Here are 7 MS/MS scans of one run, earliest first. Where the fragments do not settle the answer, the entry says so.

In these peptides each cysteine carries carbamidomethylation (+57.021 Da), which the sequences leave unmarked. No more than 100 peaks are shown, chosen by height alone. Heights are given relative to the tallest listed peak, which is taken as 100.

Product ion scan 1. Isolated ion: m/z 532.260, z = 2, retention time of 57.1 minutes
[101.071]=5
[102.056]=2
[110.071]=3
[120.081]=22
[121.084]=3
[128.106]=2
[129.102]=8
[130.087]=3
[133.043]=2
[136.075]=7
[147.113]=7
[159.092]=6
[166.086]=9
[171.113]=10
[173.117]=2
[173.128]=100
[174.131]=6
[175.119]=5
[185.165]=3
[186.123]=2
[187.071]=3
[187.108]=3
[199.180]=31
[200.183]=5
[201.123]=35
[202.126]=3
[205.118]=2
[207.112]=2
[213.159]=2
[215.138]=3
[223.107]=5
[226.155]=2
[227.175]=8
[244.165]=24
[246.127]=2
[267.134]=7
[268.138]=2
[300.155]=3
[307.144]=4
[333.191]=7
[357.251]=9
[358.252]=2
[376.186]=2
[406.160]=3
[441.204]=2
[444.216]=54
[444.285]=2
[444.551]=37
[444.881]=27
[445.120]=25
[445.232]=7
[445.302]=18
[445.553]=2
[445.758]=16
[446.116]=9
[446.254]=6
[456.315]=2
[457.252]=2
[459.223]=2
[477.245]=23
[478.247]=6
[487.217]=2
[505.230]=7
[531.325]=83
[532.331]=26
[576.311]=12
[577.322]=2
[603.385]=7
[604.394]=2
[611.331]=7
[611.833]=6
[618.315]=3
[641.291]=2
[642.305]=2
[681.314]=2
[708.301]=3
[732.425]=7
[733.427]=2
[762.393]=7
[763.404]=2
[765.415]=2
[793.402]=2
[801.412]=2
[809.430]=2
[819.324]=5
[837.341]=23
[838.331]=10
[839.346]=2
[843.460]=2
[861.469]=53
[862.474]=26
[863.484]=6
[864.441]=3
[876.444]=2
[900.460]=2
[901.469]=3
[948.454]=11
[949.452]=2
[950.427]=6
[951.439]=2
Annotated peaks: 147.113 is y1 | 333.191 is y2 | 708.301 is y5 | 837.341 is y6 | 950.427 is y7 | 227.175 is b2 | 129.102 is y1-H2O | 130.087 is y1-NH3 | 199.180 is a2 | 102.056 is E immonium | 159.092 is W immonium | 200.183 is a2 M+1 | 951.439 is y7 M+1
Match: LIEMEDWK, 80%
Neutral mass: 1062.505 Da

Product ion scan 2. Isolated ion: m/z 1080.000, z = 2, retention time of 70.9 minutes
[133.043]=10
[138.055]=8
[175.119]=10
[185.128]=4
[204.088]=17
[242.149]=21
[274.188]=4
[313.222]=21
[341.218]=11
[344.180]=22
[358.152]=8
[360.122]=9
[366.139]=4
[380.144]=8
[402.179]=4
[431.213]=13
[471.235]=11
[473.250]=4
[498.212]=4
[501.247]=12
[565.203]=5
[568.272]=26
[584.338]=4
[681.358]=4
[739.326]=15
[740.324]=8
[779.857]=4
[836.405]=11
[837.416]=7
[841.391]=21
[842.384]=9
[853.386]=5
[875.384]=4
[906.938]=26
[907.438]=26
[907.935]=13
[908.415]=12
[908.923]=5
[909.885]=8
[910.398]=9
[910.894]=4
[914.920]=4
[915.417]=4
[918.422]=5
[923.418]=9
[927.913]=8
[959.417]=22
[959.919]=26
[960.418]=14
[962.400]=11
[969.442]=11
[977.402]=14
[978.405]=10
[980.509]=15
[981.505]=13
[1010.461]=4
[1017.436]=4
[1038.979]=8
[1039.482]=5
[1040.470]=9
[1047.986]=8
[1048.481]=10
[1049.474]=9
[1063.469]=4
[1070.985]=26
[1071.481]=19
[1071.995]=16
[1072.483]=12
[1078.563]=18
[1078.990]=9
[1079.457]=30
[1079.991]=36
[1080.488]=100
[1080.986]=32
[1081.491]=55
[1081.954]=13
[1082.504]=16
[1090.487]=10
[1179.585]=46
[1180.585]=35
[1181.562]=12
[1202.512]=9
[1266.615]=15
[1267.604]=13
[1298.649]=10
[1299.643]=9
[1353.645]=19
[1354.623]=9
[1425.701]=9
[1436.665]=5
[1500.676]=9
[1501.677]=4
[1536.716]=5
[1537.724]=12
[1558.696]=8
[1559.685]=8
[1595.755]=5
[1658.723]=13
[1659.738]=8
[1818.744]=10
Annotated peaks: 344.180 is y3 | 431.213 is y4 | 568.272 is y5 | 681.358 is y6 | 841.391 is y7 | 969.442 is y8 | 1179.585 is y10 | 1266.615 is y11 | 1353.645 is y12 | 1500.676 is y13 | 1658.723 is y15 | 909.885 is y16^2 | 959.417 is y17^2 | 185.128 is b2 | 242.149 is b3 | 341.218 is b4 | 501.247 is b5 | 908.415 is b17^2 | 1537.724 is y14-CH4SO | 875.384 is b9-H2O | 962.400 is b10-H2O | 313.222 is a4 | 473.250 is a5 | 1070.985 is parent-H2O^2 | 1079.991 is parent^2 | 402.179 is int LQC | 498.212 is int CIHS | 133.043 is C(cam) immonium | 908.923 is b17^2 M+1 | 959.919 is y17^2 M+1 | 960.418 is y17^2 M+2 | 1071.481 is parent-H2O^2 M+1 | 1180.585 is y10 M+1 | 1501.677 is y13 M+1 | 1659.738 is y15 M+1
Match: ALGVCGTM[+15.9949]SSPLQCIHSPDL, 99%
Bond coverage: 14 of 19 | Species: Homo sapiens | Neutral mass: 2157.985 Da | Order not shown by the fragments: A1-L2, G6-T7, P11-L12, P18-L20

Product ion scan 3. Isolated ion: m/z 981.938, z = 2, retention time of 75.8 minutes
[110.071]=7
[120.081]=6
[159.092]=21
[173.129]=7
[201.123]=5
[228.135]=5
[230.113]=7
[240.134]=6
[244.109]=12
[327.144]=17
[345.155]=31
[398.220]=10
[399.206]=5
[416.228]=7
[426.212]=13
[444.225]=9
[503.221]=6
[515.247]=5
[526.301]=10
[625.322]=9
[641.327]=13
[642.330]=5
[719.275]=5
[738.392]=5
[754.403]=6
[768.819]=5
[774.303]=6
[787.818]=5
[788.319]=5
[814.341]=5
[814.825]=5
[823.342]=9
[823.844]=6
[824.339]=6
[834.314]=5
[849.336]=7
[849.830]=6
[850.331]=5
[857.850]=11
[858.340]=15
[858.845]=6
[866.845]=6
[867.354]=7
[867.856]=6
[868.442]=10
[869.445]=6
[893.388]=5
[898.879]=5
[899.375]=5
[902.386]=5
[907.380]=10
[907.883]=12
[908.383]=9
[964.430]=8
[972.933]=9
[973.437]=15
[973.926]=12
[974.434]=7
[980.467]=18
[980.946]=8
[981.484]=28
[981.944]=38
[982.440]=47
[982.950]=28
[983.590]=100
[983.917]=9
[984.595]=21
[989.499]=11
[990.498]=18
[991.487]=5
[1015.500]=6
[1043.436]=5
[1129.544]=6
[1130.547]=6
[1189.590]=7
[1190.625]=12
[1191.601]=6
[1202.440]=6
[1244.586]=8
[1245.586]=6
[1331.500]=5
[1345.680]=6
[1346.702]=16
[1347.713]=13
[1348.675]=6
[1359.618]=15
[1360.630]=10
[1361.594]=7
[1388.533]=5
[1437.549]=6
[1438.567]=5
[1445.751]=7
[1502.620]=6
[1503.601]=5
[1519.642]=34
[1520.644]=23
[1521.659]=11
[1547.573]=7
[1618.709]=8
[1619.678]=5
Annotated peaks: 526.301 is y5 | 641.327 is y6 | 754.403 is y7 | 868.442 is y8 | 1015.500 is y9 | 1129.544 is y10 | 1244.586 is y11 | 1359.618 is y12 | 1519.642 is y13 | 1618.709 is y14 | 244.109 is b2 | 345.155 is b3 | 444.225 is b4 | 719.275 is b6 | 834.314 is b7 | 1437.549 is b12 | 787.818 is b13^2 | 823.342 is b14^2 | 866.845 is b15^2 | 1502.620 is y13-NH3 | 327.144 is b3-H2O | 426.212 is b4-H2O | 814.341 is b14-H2O^2 | 814.825 is b14-NH3^2 | 857.850 is b15-H2O^2 | 858.340 is b15-NH3^2 | 907.380 is b16-H2O^2 | 416.228 is a4 | 972.933 is parent-H2O^2 | 973.437 is parent-NH3^2 | 173.129 is int TV-CO | 201.123 is int TV | 228.135 is int NI | 110.071 is H immonium | 120.081 is F immonium | 159.092 is W immonium | 642.330 is y6 M+1 | 788.319 is b13^2 M+1 | 823.844 is b14^2 M+1 | 824.339 is b14^2 M+2 | 858.845 is b15-NH3^2 M+1 | 867.354 is b15^2 M+1 | 867.856 is b15^2 M+2 | 869.445 is y8 M+1 | 907.883 is b16-H2O^2 M+1 | 908.383 is b16-H2O^2 M+2 | 1130.547 is y10 M+1 | 1245.586 is y11 M+1 | 1360.630 is y12 M+1 | 1520.644 is y13 M+1 | 1521.659 is y13 M+2
Match: WGTVCDDNFNIDHASVI, 99%
Bond coverage: 14 of 16 | Species: Homo sapiens | Neutral mass: 1961.861 Da | Order not shown by the fragments: W1-G2, V16-I17

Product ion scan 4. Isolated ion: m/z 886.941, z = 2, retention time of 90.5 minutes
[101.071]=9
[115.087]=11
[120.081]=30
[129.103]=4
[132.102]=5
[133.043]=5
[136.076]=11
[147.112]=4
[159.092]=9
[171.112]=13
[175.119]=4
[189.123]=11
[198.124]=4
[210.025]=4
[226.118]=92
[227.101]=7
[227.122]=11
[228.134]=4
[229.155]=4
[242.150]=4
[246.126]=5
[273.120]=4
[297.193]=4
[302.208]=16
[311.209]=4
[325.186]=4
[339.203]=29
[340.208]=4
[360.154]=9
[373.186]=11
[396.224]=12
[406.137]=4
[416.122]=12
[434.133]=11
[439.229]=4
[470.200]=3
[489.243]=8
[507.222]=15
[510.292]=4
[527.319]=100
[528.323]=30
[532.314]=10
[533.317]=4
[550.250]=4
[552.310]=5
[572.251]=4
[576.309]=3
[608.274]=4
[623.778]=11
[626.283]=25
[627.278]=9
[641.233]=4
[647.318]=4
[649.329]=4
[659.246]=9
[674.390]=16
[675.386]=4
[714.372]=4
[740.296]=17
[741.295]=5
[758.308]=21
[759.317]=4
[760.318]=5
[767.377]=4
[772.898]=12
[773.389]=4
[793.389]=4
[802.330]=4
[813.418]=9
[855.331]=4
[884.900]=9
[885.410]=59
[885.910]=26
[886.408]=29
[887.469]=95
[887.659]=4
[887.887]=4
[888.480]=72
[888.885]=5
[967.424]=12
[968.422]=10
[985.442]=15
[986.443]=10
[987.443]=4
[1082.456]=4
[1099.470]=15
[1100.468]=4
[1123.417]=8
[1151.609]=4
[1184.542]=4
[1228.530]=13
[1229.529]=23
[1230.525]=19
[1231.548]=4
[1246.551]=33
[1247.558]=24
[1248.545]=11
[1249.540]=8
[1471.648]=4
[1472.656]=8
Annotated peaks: 132.102 is y1 | 189.123 is y2 | 302.208 is y3 | 527.319 is y5 | 674.390 is y6 | 434.133 is b4 | 659.246 is b6 | 758.308 is b7 | 985.442 is b9 | 1099.470 is b10 | 1246.551 is b11 | 1471.648 is b13 | 171.112 is y2-H2O | 510.292 is y5-NH3 | 416.122 is b4-H2O | 641.233 is b6-H2O | 740.296 is b7-H2O | 855.331 is b8-NH3 | 967.424 is b9-H2O | 1082.456 is b10-NH3 | 1228.530 is b11-H2O | 1229.529 is b11-NH3 | 406.137 is a4 | 198.124 is int PQ-CO | 226.118 is int PQ | 228.134 is int QV | 242.150 is int QL | 325.186 is int PQV | 339.203 is int PQL | 373.186 is int FPQ | 396.224 is int PQLG | 439.229 is int PQVN | 489.243 is int NINF | 552.310 is int PQVNI | 101.071 is Q immonium | 120.081 is F immonium | 133.043 is C(cam) immonium | 227.122 is int PQ M+1 | 340.208 is int PQL M+1 | 528.323 is y5 M+1 | 741.295 is b7-H2O M+1 | 759.317 is b7 M+1 | 968.422 is b9-H2O M+1 | 986.443 is b9 M+1 | 987.443 is b9 M+2 | 1100.468 is b10 M+1 | 1230.525 is b11-NH3 M+1 | 1247.558 is b11 M+1
Match: EGSCPQVNINFPQLGL, 99%
Bond coverage: 9 of 15 | Species: Homo sapiens | Neutral mass: 1771.867 Da | Order not shown by the fragments: E1-C4, P5-Q6, N8-I9, P12-Q13

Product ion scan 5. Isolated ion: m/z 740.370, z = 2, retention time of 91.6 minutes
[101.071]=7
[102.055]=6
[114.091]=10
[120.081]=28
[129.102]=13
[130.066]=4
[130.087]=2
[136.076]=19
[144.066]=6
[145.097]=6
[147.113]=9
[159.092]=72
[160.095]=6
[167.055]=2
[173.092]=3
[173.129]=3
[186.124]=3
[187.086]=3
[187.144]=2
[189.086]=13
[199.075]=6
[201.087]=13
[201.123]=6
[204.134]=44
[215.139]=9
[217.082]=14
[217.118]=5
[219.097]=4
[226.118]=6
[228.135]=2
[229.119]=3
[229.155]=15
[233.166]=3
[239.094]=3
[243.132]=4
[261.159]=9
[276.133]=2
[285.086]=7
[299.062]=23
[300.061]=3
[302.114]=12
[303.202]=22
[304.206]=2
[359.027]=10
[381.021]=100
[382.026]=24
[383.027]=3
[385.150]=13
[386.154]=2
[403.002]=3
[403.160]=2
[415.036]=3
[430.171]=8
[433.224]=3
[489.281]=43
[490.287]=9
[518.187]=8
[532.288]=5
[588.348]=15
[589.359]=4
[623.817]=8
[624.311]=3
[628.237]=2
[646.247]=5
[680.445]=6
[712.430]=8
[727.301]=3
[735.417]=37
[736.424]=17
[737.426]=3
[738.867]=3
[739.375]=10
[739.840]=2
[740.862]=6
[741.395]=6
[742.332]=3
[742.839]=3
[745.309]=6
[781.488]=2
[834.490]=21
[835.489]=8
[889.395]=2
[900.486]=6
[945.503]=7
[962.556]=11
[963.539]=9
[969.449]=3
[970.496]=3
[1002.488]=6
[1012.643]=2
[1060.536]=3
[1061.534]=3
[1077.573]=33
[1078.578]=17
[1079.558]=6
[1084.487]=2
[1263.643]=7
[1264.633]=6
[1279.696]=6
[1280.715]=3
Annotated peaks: 147.113 is y1 | 204.134 is y2 | 303.202 is y3 | 489.281 is y4 | 588.348 is y5 | 735.417 is y6 | 834.490 is y7 | 1077.573 is y9 | 1263.643 is y10 | 217.082 is b2 | 403.160 is b3 | 518.187 is b4 | 646.247 is b5 | 745.309 is b6 | 129.102 is y1-H2O | 130.087 is y1-NH3 | 186.124 is y2-H2O | 1060.536 is y9-NH3 | 623.817 is y10-NH3^2 | 385.150 is b3-H2O | 628.237 is b5-H2O | 727.301 is b6-H2O | 189.086 is a2 | 228.135 is int QV | 302.114 is int WD | 430.171 is int WDQ | 433.224 is int FVW | 532.288 is int VFVW | 101.071 is Q immonium | 120.081 is F immonium | 159.092 is W immonium | 160.095 is W immonium M+1 | 304.206 is y3 M+1 | 386.154 is b3-H2O M+1 | 490.287 is y4 M+1 | 736.424 is y6 M+1 | 737.426 is y6 M+2 | 835.489 is y7 M+1 | 1061.534 is y9-NH3 M+1 | 1078.578 is y9 M+1
Match: DTWDQVFVWVGK, 99%
Bond coverage: 10 of 11 | Neutral mass: 1478.725 Da | Order not shown by the fragments: D1-T2

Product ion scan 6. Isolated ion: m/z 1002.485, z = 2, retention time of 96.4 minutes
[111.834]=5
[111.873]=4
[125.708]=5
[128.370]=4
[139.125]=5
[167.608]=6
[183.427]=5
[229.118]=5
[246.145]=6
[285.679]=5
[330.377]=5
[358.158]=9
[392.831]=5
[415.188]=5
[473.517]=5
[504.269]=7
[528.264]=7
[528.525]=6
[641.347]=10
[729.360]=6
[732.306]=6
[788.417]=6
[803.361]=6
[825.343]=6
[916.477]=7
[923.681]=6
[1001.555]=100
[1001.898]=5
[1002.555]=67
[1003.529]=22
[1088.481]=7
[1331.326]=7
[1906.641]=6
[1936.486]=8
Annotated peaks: 246.145 is y2 | 732.306 is y6 | 803.361 is y7 | 1088.481 is y10 | 528.264 is b5 | 641.347 is b6 | 788.417 is b7 | 916.477 is b8 | 229.118 is y2-NH3 | 358.158 is y3-NH3
Match: AVIDEIFQGLDANQDEQV, 90%
Bond coverage: 7 of 17 | Species: Homo sapiens | Neutral mass: 2002.955 Da | Order not shown by the fragments: A1-E5, G9-D11, N13-E16, Q17-V18

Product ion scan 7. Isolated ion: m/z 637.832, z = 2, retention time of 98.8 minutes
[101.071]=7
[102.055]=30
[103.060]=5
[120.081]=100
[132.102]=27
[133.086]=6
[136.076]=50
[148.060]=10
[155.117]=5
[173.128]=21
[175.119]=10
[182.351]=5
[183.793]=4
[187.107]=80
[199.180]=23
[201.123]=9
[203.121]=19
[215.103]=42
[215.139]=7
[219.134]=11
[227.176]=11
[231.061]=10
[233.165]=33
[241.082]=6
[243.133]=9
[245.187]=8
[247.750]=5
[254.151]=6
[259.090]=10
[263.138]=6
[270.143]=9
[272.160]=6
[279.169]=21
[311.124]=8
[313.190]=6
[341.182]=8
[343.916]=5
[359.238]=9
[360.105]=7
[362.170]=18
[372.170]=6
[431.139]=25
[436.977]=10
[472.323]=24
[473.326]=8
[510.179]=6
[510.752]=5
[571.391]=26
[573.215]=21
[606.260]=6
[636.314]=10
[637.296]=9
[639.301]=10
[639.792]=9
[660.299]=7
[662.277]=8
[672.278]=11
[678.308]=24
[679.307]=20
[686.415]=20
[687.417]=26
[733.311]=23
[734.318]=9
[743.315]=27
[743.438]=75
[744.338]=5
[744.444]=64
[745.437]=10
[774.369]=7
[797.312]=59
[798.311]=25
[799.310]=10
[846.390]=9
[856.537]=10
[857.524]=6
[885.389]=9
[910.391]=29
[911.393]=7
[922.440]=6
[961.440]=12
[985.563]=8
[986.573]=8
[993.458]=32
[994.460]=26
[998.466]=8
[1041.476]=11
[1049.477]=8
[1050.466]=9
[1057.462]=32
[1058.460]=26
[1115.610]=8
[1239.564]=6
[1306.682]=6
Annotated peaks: 132.102 is y1 | 245.187 is y2 | 231.061 is b2 | 360.105 is b3 | 431.139 is b4 | 573.215 is b6 | 672.278 is b7 | 743.315 is b8 | 227.176 is y2-H2O | 102.055 is E immonium | 103.060 is E immonium M+1
Match: DDEAAAVALSSLI, 90%
Bond coverage: 8 of 12 | Species: Homo sapiens | Neutral mass: 1273.649 Da | Order not shown by the fragments: L9-S11

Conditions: The sample is from Homo sapiens. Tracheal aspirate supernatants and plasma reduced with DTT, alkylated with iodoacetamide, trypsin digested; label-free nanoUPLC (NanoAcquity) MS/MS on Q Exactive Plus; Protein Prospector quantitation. Conditions of this sample: material: tracheal aspirate; clinical group: intubated premature infant with lung injury. enzyme=trypsin. Method used for fragmentation: HCD.